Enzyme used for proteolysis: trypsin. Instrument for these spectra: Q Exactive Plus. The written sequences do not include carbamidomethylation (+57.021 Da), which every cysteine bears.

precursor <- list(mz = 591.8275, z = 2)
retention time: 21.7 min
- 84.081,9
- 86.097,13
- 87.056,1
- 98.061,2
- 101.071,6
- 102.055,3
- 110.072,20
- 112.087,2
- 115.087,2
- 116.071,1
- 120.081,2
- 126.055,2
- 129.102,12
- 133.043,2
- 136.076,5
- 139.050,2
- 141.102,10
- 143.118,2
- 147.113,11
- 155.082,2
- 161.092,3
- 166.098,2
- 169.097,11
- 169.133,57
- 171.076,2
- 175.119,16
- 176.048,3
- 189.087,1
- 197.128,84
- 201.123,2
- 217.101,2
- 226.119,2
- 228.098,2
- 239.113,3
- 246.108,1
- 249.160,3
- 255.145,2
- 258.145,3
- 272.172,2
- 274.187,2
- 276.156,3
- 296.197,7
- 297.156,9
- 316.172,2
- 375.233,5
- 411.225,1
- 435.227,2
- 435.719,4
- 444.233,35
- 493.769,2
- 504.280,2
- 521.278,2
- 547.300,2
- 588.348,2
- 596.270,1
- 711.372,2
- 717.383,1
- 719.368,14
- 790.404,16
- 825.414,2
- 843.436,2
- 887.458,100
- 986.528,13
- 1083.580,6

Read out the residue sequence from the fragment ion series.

In neutral form, the 2+ precursor at m/z 591.8275 has a mass of 1181.640 Da.

y ions read from the C-terminal end; the starting point is water plus a proton (19.018):
y1 175.119: +156.101 = R
y2 274.187: +99.068 = V
y3 375.233: +101.046 = T
y4 504.280: +129.047 = E
y6 719.368: +215.088 = possibly N + T, or Q + S
y7 790.404: +71.036 = A
y8 887.458: +97.054 = P
y9 986.528: +99.070 = V
y10 1083.580: +97.052 = P
Subtract the last y ion from the whole peptide (MH+): 99.07 = V

b ladder from the N-terminus, baseline proton = 1.007:
b2 197.128: +196.121 = possibly P + V
b3 296.197: +99.069 = V

Combined: VPVPA[215.088]ETVR. These steps give only the mass of each gap.

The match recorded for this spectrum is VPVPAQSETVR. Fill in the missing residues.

Gap 215.088 -> QS (215.091)
Whole peptide: calculated 1181.640 Da, measured 1181.640.

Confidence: almost certain, 99%
Peak assignments:
Q immonium 101.071
E immonium 102.055
R-NH3 immonium 112.087
internal PA-CO 141.102
internal PA 169.097
a2+ 169.133
y1+ 175.119
b2+ 197.128
internal TV 201.123
y2+ 274.187
b3+ 296.197
internal PAQ 297.156
y3+ 375.233
y8-H2O++ 435.227
y8-NH3++ 435.719
y8++ 444.233
y9++ 493.769
y4+ 504.280
y6+ 719.368
y7+ 790.404
y8+ 887.458
y9+ 986.528
y10+ 1083.580